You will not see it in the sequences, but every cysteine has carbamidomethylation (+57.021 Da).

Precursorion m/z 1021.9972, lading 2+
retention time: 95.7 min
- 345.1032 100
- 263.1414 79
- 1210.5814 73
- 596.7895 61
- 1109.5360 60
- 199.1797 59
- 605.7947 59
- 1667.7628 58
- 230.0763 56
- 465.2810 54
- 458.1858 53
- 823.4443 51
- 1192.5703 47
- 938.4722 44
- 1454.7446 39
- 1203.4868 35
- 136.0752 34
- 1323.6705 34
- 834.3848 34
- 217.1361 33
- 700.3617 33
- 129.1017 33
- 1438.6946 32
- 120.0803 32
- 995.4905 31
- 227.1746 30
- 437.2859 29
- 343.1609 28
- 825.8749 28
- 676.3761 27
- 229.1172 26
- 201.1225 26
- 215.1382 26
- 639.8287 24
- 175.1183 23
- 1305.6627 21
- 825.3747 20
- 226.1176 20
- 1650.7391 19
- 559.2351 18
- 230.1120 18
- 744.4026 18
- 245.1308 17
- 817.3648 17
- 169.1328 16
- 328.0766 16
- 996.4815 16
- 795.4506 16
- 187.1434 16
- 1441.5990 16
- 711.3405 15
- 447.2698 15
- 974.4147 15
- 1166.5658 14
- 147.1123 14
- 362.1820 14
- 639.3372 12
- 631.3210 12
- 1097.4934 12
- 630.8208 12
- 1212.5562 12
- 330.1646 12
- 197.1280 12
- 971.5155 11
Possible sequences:
1) GPATMMPDGTLGLTPPTTER [60%]
Observed mass: 2041.980 Da
Fragment annotation:
- 345.1032 100 [?]
- 263.1414 79 [?]
- 1210.5814 73 [?]
- 596.7895 61 [?]
- 1109.5360 60 [?]
- 199.1797 59 [?]
- 605.7947 59 [?]
- 1667.7628 58 [?]
- 230.0763 56 [?]
- 465.2810 54 [?]
- 458.1858 53 [?]
- 823.4443 51 [?]
- 1192.5703 47 [?]
- 938.4722 44 [?]
- 1454.7446 39 [y14]
- 1203.4868 35 [?]
- 136.0752 34 [?]
- 1323.6705 34 [?]
- 834.3848 34 [?]
- 217.1361 33 [?]
- 700.3617 33 [y6]
- 129.1017 33 [?]
- 1438.6946 32 [?]
- 120.0803 32 [?]
- 995.4905 31 [?]
- 227.1746 30 [?]
- 437.2859 29 [?]
- 343.1609 28 [?]
- 825.8749 28 [?]
- 676.3761 27 [?]
- 229.1172 26 [?]
- 201.1225 26 [?]
- 215.1382 26 [?]
- 639.8287 24 [?]
- 175.1183 23 [y1]
- 1305.6627 21 [?]
- 825.3747 20 [?]
- 226.1176 20 [b3]
- 1650.7391 19 [?]
- 559.2351 18 [?]
- 230.1120 18 [?]
- 744.4026 18 [?]
- 245.1308 17 [?]
- 817.3648 17 [?]
- 169.1328 16 [?]
- 328.0766 16 [?]
- 996.4815 16 [?]
- 795.4506 16 [?]
- 187.1434 16 [?]
- 1441.5990 16 [?]
- 711.3405 15 [?]
- 447.2698 15 [?]
- 974.4147 15 [?]
- 1166.5658 14 [?]
- 147.1123 14 [?]
- 362.1820 14 [?]
- 639.3372 12 [?]
- 631.3210 12 [?]
- 1097.4934 12 [?]
- 630.8208 12 [?]
- 1212.5562 12 [?]
- 330.1646 12 [?]
- 197.1280 12 [?]
- 971.5155 11 [y9]

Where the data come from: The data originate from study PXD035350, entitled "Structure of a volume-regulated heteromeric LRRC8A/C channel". Species in the dataset: Homo sapiens and Mus musculus. The protease here was trypsin. Mass spectrometer used: Orbitrap Exploris 480.